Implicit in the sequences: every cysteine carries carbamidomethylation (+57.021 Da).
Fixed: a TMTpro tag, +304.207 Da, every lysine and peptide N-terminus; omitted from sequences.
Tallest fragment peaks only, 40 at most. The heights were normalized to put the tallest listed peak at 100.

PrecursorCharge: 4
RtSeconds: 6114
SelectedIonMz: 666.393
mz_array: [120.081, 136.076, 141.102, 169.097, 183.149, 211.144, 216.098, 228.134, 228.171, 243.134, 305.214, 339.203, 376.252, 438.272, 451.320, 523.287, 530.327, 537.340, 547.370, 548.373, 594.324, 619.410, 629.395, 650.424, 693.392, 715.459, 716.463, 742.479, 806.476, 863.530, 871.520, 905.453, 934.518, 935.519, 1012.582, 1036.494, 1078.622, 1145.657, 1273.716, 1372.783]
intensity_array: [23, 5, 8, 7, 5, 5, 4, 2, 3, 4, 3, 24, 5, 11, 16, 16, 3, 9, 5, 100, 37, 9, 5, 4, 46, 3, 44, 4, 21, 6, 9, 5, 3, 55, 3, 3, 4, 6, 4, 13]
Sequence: AM[Oxidation]AVLEPLQVVITNFPAPK
Confidence in the match: firm
Chemical formula: C111[13C]14H206N24[15N]4O32S; Matched intensity: 95%; Bond coverage: 15 of 18; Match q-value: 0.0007; Stretches of unproven order: P7-L8, V11-I12, T13-N14
Fragment ions:
| m/z | ion |
|---|---|
| 120.081 | imm. F |
| 141.102 | PA-CO internal |
| 169.097 | PA internal |
| 183.149 | PL-CO internal |
| 211.144 | PL internal |
| 216.098 | TN internal |
| 228.134 | QV internal |
| 243.134 | LE internal |
| 305.214 | whole tag |
| 339.203 | PLQ internal |
| 376.252 | b1 |
| 438.272 | PLQV internal |
| 451.320 | y1 |
| 523.287 | b2 |
| 530.327 | b3-CH4SO |
| 537.340 | PLQVV internal |
| 548.373 | y2 |
| 594.324 | b3 |
| 619.410 | y3 |
| 629.395 | b4-CH4SO |
| 650.424 | PLQVVI internal |
| 693.392 | b4 |
| 716.463 | y4 |
| 742.479 | b5-CH4SO |
| 806.476 | b5 |
| 863.530 | y5 |
| 871.520 | b6-CH4SO |
| 935.519 | b6 |
| 1078.622 | y7 |
| 1145.657 | b8 |
| 1273.716 | b9 |
| 1372.783 | b10 |

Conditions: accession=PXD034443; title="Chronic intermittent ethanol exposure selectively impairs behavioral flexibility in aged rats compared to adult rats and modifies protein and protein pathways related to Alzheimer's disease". The sample was obtained from Rattus norvegicus. Experimental condition: material: hippocampus; time: young adult (8 weeks old at start); tmt mix: ethanol gavage and water gavage rats; fraction: 20. Digestion of the proteins employed trypsin. Analysis was carried out on Q Exactive HF.